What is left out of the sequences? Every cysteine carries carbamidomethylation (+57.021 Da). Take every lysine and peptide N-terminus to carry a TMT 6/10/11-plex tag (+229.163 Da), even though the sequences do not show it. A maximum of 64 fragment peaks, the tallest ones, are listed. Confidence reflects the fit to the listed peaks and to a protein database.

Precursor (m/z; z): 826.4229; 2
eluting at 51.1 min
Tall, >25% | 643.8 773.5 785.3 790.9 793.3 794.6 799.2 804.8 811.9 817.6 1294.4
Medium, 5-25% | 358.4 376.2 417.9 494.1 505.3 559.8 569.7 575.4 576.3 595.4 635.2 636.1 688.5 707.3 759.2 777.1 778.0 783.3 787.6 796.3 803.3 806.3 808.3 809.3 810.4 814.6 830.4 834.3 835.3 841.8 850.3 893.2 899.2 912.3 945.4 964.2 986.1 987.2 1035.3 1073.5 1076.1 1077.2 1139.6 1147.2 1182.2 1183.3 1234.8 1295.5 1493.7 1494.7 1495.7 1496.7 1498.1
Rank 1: QFAMDAAATAAAQR 99%
PTMs: only the fixed ones
Elemental formula: C67[13C]4H115N20[15N]O22S
Calculated monoisotopic mass: 1650.8351 Da
Precursor mass error: -2.3 ppm
Intensity explained: 19%
Backbone bonds with an ion: 8 of 13
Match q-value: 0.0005
From protein: Angiomotin-like protein 2 (AMOTL2, Q9Y2J4)
Organism: Homo sapiens
Precursor neutral mass: 1650.831 Da
Fragment ions: y7 (688.5), y8 +A (759.2), y9 +A (830.4), y10 +D (945.4), y12 +AM (1147.2), y13 +F (1294.4), b1 +Q (358.4), b2 +F (505.3), b3 +A (576.3), b4 +M (707.3), b6 +DA (893.2), b8 +AA (1035.3), precursor-H2O^2 (817.6), y13 13C (1295.5)

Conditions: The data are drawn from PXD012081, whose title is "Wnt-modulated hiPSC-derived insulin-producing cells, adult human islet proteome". Sample from Homo sapiens. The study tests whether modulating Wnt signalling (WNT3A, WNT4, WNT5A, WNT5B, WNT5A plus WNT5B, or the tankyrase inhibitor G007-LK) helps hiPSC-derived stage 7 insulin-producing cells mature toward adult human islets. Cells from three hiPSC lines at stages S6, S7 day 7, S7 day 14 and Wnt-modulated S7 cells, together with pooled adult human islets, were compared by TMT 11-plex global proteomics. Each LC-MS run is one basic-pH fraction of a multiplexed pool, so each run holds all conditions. Sample conditions: run type: fraction series; material: hiPSC-derived pancreatic endocrine cells and adult pancreatic islets (mixed in TMT pool); extract: basic pH reversed-phase peptide fraction. Enzymatic digestion was performed using trypsin. Spectra from Orbitrap Fusion, fragmentation method CID. Fragments were measured at unit resolution, so match them within 0.5 m/z.